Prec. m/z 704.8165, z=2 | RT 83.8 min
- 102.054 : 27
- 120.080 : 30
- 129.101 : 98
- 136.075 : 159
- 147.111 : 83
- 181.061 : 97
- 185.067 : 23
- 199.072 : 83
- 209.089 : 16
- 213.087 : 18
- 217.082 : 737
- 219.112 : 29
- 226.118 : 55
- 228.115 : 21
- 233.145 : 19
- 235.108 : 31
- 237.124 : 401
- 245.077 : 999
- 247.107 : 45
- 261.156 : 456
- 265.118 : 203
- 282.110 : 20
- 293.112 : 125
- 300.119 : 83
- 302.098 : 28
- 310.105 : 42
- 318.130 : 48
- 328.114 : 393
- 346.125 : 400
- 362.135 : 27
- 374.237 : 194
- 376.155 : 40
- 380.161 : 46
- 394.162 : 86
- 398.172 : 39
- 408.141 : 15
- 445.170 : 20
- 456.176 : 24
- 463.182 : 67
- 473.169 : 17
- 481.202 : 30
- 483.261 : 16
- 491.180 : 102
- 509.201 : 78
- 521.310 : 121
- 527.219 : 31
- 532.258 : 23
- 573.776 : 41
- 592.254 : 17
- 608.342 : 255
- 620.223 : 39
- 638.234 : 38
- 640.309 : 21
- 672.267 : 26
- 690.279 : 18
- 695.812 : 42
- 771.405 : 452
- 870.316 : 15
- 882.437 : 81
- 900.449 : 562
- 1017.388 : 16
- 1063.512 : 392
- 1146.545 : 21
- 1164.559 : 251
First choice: DETYEYSFINK [99%]
Matched intensity: 88%
Bonds covered: 9 of 10
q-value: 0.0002
Organism: Heligmosomoides polygyrus
Precursor neutral mass: 1407.618 Da
Order not fixed by the main ion series: D1-E2
Peak annotations: 102.054 is immonium E, 120.080 is immonium F, 129.101 is y1-H2O, 136.075 is immonium Y, 147.111 is y1, 217.082 is a2, 235.108 is int. SF, 237.124 is int. TY-CO, 245.077 is b2, 247.107 is int. TY-H2O, 261.156 is y2, 265.118 is int. TY, 293.112 is int. YE, 318.130 is a3, 328.114 is b3-H2O, 346.125 is b3, 374.237 is y3, 380.161 is int. YSF-H2O, 394.162 is int. ETY, 398.172 is int. YSF, 456.176 is int. YEY, 491.180 is b4-H2O, 521.310 is y4, 532.258 is y8^2, 573.776 is y9-H2O^2, 608.342 is y5, 620.223 is b5-H2O, 638.234 is b5, 695.812 is prec-H2O^2, 771.405 is y6, 870.316 is b7-H2O, 882.437 is y7-H2O, 900.449 is y7, 1017.388 is b8-H2O, 1063.512 is y8, 1146.545 is y9-H2O, 1164.559 is y9

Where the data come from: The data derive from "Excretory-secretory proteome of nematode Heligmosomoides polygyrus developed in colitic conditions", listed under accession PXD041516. Sampled organism(s): Heligmosomoides polygyrus bakeri. Sample conditions: material: excretory-secretory products; time: L4 stage (6 days post infection). Digestion enzyme: trypsin. These spectra were measured on LTQ Orbitrap Elite.